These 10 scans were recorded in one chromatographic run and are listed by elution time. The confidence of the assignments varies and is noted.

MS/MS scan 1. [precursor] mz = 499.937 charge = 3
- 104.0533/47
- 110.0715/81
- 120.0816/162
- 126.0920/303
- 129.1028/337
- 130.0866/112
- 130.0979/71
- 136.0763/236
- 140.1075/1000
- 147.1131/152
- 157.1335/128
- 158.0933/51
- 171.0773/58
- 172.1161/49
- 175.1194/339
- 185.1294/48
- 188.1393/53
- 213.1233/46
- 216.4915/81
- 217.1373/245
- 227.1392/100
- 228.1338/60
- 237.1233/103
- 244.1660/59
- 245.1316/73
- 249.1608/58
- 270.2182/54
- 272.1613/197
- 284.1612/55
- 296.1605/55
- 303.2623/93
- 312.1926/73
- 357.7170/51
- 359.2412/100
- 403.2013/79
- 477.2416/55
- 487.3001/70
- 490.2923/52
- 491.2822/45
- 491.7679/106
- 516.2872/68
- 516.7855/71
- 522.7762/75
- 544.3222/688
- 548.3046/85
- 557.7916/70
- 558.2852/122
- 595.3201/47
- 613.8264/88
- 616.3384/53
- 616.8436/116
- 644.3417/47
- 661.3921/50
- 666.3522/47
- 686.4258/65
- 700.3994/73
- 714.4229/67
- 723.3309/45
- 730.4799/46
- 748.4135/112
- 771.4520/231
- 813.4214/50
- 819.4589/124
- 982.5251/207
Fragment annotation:
m/z 104.0533: Imm-M
m/z 129.1028: y1-18
m/z 130.0866: y1-17
m/z 136.0763: Imm-Y
m/z 147.1131: y1
m/z 244.1660: a2
m/z 272.1613: b2
m/z 403.2013: b3
m/z 491.7679: y9^2
m/z 516.2872: b4
m/z 548.3046: y10^2
m/z 613.8264: y11^2
m/z 661.3921: y6
m/z 748.4135: y7
m/z 819.4589: y8
m/z 982.5251: y9
Rank 1: SK[+56.0262]MIYASSKDAIK [very likely]
Mods: propionylation on K2; Molecular formula: C66H112N16O21S; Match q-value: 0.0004

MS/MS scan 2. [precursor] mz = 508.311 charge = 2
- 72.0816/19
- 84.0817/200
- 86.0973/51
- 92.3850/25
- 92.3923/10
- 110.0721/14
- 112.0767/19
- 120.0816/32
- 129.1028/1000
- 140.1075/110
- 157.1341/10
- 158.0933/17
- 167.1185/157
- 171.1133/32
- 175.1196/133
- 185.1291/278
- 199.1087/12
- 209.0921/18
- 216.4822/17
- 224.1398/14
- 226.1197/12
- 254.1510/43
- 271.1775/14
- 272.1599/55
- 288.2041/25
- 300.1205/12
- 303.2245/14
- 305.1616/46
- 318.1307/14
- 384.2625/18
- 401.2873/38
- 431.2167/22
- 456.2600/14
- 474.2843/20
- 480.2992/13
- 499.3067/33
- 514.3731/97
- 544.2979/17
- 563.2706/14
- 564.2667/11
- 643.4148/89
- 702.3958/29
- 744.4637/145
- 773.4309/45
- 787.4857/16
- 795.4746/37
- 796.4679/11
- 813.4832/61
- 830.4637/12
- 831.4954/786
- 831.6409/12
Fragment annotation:
m/z 84.0817: Imm-K-17
m/z 86.0973: Imm-L/I
m/z 157.1341: a1
m/z 158.0933: y1-17
m/z 175.1196: y1
m/z 185.1291: b1
m/z 254.1510: b2-18
m/z 271.1775: y2-17
m/z 272.1599: b2
m/z 288.2041: y2
m/z 300.1205: internal-STE-18
m/z 318.1307: internal-STE
m/z 384.2625: y3-17
m/z 401.2873: y3
m/z 431.2167: internal-STEL
m/z 499.3067: parent-18^2
m/z 514.3731: y4
m/z 643.4148: y5
m/z 744.4637: y6
m/z 813.4832: y7-18
m/z 831.4954: y7
Rank 1: [+56.0262]-KSTELLIR [likely]; alternatively K[+56.0262]STELLIR [long shot]
These differ only in where the modification sits.

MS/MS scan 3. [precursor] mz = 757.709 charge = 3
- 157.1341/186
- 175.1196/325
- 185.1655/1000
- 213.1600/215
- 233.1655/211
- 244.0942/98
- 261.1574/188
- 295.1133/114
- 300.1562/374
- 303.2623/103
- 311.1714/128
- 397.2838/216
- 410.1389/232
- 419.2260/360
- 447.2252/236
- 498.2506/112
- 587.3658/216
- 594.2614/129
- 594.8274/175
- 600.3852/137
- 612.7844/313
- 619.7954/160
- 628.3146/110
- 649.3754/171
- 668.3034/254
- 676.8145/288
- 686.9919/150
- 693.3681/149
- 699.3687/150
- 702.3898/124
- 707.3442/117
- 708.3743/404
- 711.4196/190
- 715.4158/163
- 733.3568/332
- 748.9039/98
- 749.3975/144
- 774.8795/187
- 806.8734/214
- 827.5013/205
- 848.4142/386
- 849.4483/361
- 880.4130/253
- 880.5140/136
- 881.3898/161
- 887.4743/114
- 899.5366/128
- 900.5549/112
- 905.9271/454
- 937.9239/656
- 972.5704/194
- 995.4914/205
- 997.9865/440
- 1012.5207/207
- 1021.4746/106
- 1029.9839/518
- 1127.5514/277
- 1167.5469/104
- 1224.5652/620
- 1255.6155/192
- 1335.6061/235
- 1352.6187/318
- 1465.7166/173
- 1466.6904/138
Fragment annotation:
m/z 185.1655: a2
m/z 213.1600: b2
m/z 261.1574: y3
m/z 295.1133: internal-FM[+15.9949]
m/z 300.1562: internal-K[+56.0262]D
m/z 397.2838: b3
m/z 410.1389: internal-DFM[+15.9949]
m/z 419.2260: y5
m/z 447.2252: internal-K[+56.0262]DF
m/z 498.2506: y10^2
m/z 594.2614: internal-K[+56.0262]DFM[+15.9949]
m/z 612.7844: y13^2
m/z 668.3034: y14-17^2
m/z 676.8145: y14^2
m/z 686.9919: y19^3
m/z 733.3568: y15^2
m/z 774.8795: y16-64^2
m/z 806.8734: y16^2
m/z 848.4142: y9
m/z 880.4130: y17^2
m/z 905.9271: y18-64^2
m/z 937.9239: y18^2
m/z 995.4914: y10
m/z 997.9865: y19-64^2
m/z 1021.4746: y19-17^2
m/z 1029.9839: y19^2
m/z 1167.5469: y12
m/z 1224.5652: y13
m/z 1335.6061: y14-17
m/z 1352.6187: y14
m/z 1465.7166: y15
Rank 1: VIK[+56.0262]DFM[+15.9949]IQGGDFTRGDGTGGK [very likely]
Mods: propionylation on K3 and oxidation on M6; Molecular formula: C98H155N27O33S; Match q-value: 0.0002

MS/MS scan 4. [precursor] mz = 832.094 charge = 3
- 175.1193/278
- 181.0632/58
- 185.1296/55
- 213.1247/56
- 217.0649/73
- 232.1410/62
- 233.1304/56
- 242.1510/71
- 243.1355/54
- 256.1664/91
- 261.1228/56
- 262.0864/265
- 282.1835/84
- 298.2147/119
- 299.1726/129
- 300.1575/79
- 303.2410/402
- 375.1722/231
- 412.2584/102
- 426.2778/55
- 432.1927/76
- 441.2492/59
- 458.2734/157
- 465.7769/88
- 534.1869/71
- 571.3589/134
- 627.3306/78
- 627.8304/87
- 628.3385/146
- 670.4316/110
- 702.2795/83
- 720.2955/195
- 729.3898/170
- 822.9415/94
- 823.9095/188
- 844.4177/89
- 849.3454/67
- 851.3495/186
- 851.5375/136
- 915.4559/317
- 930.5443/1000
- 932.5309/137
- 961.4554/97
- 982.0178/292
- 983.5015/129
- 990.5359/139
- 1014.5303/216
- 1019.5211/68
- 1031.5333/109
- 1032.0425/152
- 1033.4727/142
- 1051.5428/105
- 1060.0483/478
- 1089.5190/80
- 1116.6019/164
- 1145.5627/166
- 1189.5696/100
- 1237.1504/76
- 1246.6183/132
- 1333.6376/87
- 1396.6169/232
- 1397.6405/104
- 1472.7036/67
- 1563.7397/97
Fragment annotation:
m/z 175.1193: y1
m/z 233.1304: internal-PY-28
m/z 242.1510: internal-GK[+56.0262]
m/z 261.1228: internal-PY
m/z 262.0864: b2
m/z 282.1835: internal-K[+56.0262]P
m/z 375.1722: b3
m/z 432.1927: b4
m/z 441.2492: y4-17
m/z 458.2734: y4
m/z 465.7769: y8^2
m/z 571.3589: y5
m/z 670.4316: y6
m/z 930.5443: y8
m/z 961.4554: b9-17
m/z 982.0178: y17^2
m/z 1031.5333: y18^2
m/z 1032.0425: y18^2 13C
m/z 1051.5428: y19-17^2
m/z 1060.0483: y19^2
m/z 1116.6019: y20^2
m/z 1563.7397: b14
Rank 1: M[+15.9949]NLGVGAYRDDNGK[+56.0262]PYVLPSVR isolated at M+1 [toss-up]

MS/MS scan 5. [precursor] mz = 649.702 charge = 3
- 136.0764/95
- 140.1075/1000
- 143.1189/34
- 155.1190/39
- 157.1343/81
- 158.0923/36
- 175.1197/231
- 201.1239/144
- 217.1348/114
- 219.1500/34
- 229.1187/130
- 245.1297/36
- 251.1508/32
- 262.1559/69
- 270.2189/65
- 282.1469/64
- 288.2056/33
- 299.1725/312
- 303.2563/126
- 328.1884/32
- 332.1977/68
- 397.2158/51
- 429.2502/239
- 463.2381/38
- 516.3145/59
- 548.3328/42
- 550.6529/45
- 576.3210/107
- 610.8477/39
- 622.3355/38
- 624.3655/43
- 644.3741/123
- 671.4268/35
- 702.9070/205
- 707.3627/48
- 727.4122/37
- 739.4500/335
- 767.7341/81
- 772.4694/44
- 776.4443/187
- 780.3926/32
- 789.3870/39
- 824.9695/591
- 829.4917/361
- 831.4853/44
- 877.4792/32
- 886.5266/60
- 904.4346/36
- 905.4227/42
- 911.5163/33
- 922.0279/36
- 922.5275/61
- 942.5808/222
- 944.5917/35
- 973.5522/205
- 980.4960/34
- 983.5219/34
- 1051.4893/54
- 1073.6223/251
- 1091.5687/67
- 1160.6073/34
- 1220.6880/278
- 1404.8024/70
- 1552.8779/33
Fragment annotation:
m/z 158.0923: y1-17
m/z 175.1197: y1
m/z 201.1239: internal-EV-28
m/z 217.1348: internal-PF-28
m/z 229.1187: internal-EV
m/z 245.1297: internal-PF
m/z 282.1469: b2-17
m/z 288.2056: y2
m/z 299.1725: b2
m/z 332.1977: internal-FK[+56.0262]
m/z 429.2502: internal-K[+56.0262]PF
m/z 463.2381: internal-K[+56.0262]FM
m/z 516.3145: y4
m/z 576.3210: internal-PFK[+56.0262]F
m/z 610.8477: y10^2
m/z 644.3741: y5
m/z 702.9070: y11^2
m/z 707.3627: internal-PFK[+56.0262]FM
m/z 727.4122: b5
m/z 772.4694: y6
m/z 776.4443: y12^2
m/z 824.9695: y13^2
m/z 829.4917: y7
m/z 942.5808: y8
m/z 1073.6223: y9
m/z 1220.6880: y10
m/z 1404.8024: y11
Rank 1: NK[+56.0262]PFK[+56.0262]FMLGKQEVIR [very likely]
Mods: propionylation on K2 and propionylation on K5; Molecular formula: C91H147N23O22S; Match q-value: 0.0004

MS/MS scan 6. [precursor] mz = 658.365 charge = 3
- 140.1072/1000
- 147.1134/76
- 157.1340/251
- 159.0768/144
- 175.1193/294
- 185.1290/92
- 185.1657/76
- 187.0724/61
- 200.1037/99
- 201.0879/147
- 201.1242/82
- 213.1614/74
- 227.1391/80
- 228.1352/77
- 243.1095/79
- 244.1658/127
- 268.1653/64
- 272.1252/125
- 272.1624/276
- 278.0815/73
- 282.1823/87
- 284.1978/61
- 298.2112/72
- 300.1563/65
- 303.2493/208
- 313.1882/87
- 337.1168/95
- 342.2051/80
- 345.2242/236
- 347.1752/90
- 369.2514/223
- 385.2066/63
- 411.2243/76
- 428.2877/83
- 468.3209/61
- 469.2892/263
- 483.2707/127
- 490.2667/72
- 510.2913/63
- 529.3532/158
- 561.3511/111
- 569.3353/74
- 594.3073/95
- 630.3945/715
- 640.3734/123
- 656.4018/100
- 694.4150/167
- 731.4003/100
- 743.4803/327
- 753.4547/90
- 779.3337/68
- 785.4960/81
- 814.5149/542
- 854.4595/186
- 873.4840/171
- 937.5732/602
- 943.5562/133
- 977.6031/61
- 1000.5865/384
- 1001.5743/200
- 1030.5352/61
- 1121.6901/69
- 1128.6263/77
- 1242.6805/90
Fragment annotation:
m/z 159.0768: b2
m/z 175.1193: y1
m/z 244.1658: a3
m/z 272.1624: b3
m/z 313.1882: internal-AQL
m/z 345.2242: y3
m/z 490.2667: b5
m/z 529.3532: y4
m/z 630.3945: y5
m/z 731.4003: b7
m/z 743.4803: y6
m/z 814.5149: y7
m/z 943.5562: y8
m/z 1000.5865: y9
m/z 1030.5352: b10
m/z 1128.6263: y10
m/z 1242.6805: y11
Rank 1: SALFAQLNQGEAITK[+56.0262]GLR [very likely]
Mods: propionylation on K15; Molecular formula: C87H145N25O27; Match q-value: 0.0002

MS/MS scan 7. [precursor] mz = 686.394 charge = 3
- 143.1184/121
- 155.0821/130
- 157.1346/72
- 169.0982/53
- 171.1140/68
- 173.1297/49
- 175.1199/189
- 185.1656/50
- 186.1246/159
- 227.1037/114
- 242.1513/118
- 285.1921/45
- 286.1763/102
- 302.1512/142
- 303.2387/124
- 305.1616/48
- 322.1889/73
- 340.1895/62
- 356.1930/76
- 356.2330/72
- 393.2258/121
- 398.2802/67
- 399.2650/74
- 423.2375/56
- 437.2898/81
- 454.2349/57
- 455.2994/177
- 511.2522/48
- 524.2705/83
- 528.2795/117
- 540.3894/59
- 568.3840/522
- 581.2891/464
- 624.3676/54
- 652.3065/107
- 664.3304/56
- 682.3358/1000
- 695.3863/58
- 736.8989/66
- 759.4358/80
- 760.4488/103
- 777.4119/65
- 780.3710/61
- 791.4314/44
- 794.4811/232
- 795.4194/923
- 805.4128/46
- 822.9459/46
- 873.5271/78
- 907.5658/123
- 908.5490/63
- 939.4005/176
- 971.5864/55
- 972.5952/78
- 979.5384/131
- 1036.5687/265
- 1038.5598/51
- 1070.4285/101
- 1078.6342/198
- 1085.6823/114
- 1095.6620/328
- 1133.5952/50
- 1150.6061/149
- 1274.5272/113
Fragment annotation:
m/z 143.1184: a2
m/z 171.1140: b2
m/z 175.1199: y1
m/z 186.1246: internal-GK
m/z 227.1037: internal-PE
m/z 242.1513: internal-GK[+56.0262]
m/z 285.1921: internal-VGK
m/z 305.1616: y2-17
m/z 322.1889: y2
m/z 340.1895: internal-IPE
m/z 356.1930: internal-NGK[+56.0262]
m/z 356.2330: b4
m/z 393.2258: y3
m/z 398.2802: internal-GKVI
m/z 399.2650: internal-K[+56.0262]LT
m/z 437.2898: b5-18
m/z 454.2349: internal-PELN
m/z 455.2994: b5
m/z 511.2522: internal-PELNG
m/z 524.2705: y4
m/z 540.3894: a6
m/z 568.3840: b6
m/z 581.2891: y5
m/z 664.3304: y6-18
m/z 682.3358: y6
m/z 777.4119: y7-18
m/z 794.4811: b8
m/z 795.4194: y7
m/z 907.5658: b9
m/z 979.5384: y8
m/z 1036.5687: y9
m/z 1078.6342: b11
m/z 1133.5952: y10-17
m/z 1150.6061: y10
Rank 1: AVGKVIPELNGK[+56.0262]LTGMAFR [very likely]
Mods: propionylation on K12; Molecular formula: C93H157N25O25S; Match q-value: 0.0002

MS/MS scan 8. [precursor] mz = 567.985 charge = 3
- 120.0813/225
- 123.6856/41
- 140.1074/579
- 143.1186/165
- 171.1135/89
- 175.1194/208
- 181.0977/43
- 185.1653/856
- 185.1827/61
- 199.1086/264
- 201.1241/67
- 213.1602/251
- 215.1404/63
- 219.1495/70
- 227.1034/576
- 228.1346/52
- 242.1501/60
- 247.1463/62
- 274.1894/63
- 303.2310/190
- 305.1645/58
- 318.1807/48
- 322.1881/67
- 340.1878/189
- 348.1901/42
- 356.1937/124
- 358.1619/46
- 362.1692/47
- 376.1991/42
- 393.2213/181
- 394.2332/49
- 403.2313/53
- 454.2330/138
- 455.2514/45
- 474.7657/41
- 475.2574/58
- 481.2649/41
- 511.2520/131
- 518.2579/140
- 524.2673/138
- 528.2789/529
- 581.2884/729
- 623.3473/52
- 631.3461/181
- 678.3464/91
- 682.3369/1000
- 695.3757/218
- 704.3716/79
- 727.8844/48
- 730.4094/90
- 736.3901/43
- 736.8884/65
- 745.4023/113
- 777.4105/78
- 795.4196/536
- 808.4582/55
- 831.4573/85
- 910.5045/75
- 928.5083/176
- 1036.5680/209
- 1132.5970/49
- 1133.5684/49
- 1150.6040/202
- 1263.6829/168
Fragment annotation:
m/z 120.0813: Imm-F
m/z 175.1194: y1
m/z 185.1653: a2
m/z 199.1086: internal-PE-28
m/z 213.1602: b2
m/z 215.1404: internal-LT
m/z 227.1034: internal-PE
m/z 228.1346: internal-LN
m/z 242.1501: internal-GK[+56.0262]
m/z 305.1645: y2-17
m/z 322.1881: y2
m/z 340.1878: internal-IPE
m/z 356.1937: internal-NGK[+56.0262]
m/z 376.1991: y3-17
m/z 393.2213: y3
m/z 454.2330: internal-PELN
m/z 481.2649: y8-18^2
m/z 511.2520: internal-PELNG
m/z 524.2673: y4
m/z 581.2884: y5
m/z 623.3473: y11-18^2
m/z 682.3369: y6
m/z 695.3757: internal-PELNGK[+56.0262]
m/z 736.3901: y13-18^2
m/z 736.8884: y13-17^2
m/z 745.4023: y13^2
m/z 777.4105: y7-18
m/z 795.4196: y7
m/z 1036.5680: y9
m/z 1132.5970: y10-18
m/z 1133.5684: y10-17
m/z 1150.6040: y10
m/z 1263.6829: y11
Rank 1: VIPELNGK[+56.0262]LTGMAFR [very likely]
Mods: propionylation on K8; Molecular formula: C77H128N20O21S; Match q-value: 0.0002

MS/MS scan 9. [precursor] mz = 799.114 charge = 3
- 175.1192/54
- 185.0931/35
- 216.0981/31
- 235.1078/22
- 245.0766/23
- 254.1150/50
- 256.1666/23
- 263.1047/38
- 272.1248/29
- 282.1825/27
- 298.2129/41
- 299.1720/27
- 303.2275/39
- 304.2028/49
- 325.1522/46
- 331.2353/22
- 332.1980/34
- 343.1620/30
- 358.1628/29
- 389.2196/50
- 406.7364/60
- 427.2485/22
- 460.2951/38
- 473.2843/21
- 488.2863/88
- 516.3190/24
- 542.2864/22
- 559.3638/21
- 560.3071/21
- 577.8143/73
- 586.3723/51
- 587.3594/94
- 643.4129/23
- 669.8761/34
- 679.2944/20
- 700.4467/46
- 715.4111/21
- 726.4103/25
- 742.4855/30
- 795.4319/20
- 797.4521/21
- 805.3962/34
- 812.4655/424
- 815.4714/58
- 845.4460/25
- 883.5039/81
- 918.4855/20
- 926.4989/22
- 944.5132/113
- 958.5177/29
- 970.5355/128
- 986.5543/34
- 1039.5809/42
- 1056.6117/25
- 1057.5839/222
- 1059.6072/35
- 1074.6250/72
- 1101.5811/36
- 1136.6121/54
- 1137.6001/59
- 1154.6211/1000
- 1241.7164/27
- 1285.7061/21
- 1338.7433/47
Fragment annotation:
m/z 175.1192: y1
m/z 185.0931: internal-PS
m/z 245.0766: internal-DE
m/z 254.1150: internal-PSS-18
m/z 256.1666: internal-GVV
m/z 272.1248: internal-PSS
m/z 282.1825: internal-K[+56.0262]P
m/z 298.2129: internal-IK[+56.0262]
m/z 299.1720: internal-QAV
m/z 304.2028: a2
m/z 332.1980: b2
m/z 343.1620: internal-PSSA
m/z 358.1628: internal-LDE
m/z 389.2196: b3
m/z 406.7364: y7^2
m/z 460.2951: a4
m/z 473.2843: y4
m/z 488.2863: b4
m/z 542.2864: internal-DEIK[+56.0262]
m/z 559.3638: a5
m/z 577.8143: y11^2
m/z 586.3723: y5
m/z 587.3594: b5
m/z 700.4467: b6
m/z 715.4111: y6
m/z 726.4103: y13^2
m/z 795.4319: y7-17
m/z 797.4521: b7-18
m/z 812.4655: y7
m/z 815.4714: b7
m/z 883.5039: y8
m/z 926.4989: b8-18
m/z 944.5132: b8
m/z 970.5355: y9
m/z 1039.5809: b9-18
m/z 1136.6121: y11-18
m/z 1137.6001: y11-17
m/z 1154.6211: y11
m/z 1241.7164: b10
Rank 1: K[+56.0262]FGVVLDEIK[+56.0262]PSSAPELQAVR [likely]; alternatively [+56.0262]-KFGVVLDEIK[+56.0262]PSSAPELQAVR [long shot]
These differ only in where the modification sits.

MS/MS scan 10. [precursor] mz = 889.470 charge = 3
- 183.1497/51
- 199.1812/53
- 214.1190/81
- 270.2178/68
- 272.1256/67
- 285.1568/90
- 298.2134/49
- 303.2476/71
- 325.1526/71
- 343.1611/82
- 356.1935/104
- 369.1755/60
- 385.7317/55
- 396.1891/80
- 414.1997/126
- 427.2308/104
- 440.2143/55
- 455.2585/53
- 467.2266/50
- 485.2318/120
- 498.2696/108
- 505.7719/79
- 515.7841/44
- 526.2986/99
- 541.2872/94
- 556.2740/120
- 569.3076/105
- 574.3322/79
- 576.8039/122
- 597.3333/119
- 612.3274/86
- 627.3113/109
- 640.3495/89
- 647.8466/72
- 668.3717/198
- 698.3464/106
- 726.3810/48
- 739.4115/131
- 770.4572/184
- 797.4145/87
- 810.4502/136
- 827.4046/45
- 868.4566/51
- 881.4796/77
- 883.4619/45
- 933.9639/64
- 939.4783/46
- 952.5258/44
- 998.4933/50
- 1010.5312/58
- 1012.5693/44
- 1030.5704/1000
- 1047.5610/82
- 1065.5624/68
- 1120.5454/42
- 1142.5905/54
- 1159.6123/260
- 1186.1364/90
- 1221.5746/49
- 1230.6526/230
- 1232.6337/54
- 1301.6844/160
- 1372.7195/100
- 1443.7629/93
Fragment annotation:
m/z 214.1190: internal-AAA
m/z 272.1256: b3
m/z 285.1568: internal-AAAA
m/z 325.1526: b4-18
m/z 343.1611: b4
m/z 369.1755: internal-AAEP
m/z 385.7317: y7^2
m/z 396.1891: b5-18
m/z 414.1997: b5
m/z 467.2266: b6-18
m/z 485.2318: b6
m/z 515.7841: y9^2
m/z 556.2740: b7
m/z 574.3322: y5
m/z 627.3113: b8
m/z 698.3464: b9
m/z 770.4572: y7
m/z 797.4145: b10
m/z 868.4566: b11
m/z 883.4619: parent-18^3
m/z 939.4783: b12
m/z 1010.5312: b13
m/z 1012.5693: y9-18
m/z 1030.5704: y9
m/z 1047.5610: y23-17^2
m/z 1142.5905: y10-17
m/z 1159.6123: y10
m/z 1230.6526: y11
m/z 1301.6844: y12
m/z 1372.7195: y13
m/z 1443.7629: y14
Rank 1: EAAAAAAAAVAAAAAAAAAAEPYPVSGAK[+56.0262]R [very likely]
Mods: propionylation on K29; Molecular formula: C116H188N34O38; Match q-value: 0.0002

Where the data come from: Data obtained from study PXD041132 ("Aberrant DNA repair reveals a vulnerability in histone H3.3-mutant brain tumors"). Biological source: Homo sapiens. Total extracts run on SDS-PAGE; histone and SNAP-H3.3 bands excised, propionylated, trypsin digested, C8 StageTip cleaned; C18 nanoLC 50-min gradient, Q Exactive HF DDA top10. The sample: strain: U2OS; material: cells (histone gel bands from total extract). The proteins had been digested by trypsin. Acquisition details: instrument Q Exactive HF, fragmentation HCD.